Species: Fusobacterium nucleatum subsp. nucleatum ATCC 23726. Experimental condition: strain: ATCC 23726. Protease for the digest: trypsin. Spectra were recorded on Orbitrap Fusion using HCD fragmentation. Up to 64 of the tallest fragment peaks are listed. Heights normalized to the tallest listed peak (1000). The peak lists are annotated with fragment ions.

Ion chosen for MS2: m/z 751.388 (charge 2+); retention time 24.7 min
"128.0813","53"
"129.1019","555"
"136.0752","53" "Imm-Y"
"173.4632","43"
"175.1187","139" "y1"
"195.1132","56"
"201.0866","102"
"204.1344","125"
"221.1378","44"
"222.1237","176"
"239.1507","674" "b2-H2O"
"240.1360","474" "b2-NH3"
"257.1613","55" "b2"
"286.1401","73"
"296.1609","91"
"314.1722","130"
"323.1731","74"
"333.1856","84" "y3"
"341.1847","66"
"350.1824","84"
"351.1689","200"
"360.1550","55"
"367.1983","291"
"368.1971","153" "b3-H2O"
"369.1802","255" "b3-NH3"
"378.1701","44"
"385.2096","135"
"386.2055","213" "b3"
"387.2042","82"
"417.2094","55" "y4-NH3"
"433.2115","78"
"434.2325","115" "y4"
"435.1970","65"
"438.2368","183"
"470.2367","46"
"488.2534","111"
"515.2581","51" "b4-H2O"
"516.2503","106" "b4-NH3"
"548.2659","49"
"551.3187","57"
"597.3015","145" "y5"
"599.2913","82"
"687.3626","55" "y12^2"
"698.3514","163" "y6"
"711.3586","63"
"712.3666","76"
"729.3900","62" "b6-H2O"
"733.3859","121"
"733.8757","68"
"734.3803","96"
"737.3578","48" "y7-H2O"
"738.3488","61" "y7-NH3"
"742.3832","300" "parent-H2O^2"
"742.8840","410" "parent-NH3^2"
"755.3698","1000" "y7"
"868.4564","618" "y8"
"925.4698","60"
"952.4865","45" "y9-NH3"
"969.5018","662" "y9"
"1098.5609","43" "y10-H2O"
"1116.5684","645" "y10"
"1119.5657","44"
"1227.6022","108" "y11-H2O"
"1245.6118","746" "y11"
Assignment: QKEFTLGTYTGTR
Match confidence: 99%
Close rivals: n/a
PTMs: none | Elemental formula: C66H104N18O22 | Calculated monoisotopic mass: 1500.7573 Da | Cleavages seen: 11 of 12 | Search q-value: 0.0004 | Protein's organism: Fusobacterium nucleatum